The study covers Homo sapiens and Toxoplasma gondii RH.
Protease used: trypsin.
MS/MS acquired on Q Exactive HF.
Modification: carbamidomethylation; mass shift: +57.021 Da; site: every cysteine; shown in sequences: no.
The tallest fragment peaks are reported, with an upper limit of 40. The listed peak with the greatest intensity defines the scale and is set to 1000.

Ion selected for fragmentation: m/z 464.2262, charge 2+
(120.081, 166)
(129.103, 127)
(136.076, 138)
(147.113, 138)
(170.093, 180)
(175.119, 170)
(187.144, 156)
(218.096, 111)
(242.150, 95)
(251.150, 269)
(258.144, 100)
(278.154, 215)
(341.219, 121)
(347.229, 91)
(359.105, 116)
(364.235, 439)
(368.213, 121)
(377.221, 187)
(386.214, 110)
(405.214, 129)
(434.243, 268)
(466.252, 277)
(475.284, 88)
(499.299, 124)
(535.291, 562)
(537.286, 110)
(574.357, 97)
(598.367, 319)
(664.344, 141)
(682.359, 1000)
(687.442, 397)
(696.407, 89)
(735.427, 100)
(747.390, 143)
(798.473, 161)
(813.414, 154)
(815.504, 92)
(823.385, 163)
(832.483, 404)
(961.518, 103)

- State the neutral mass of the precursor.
  926.438 Da, found by subtracting 1.00728 from the m/z and multiplying the difference by 2.

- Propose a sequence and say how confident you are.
  NMFTGVMK
Match confidence: confident

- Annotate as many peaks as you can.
  120.081 immonium F, 129.103 y1-H2O, 147.113 y1, 218.096 a2, 258.144 int. TGV, 278.154 y2, 377.221 y3, 405.214 int. FTGV, 434.243 y4, 535.291 y5, 664.344 y6-H2O, 682.359 y6
Probably co-isolated: LQLVQLSK (2+), giving 242.150 b2, 347.229 y3, 574.357 y5, 687.442 y6, 815.504 y7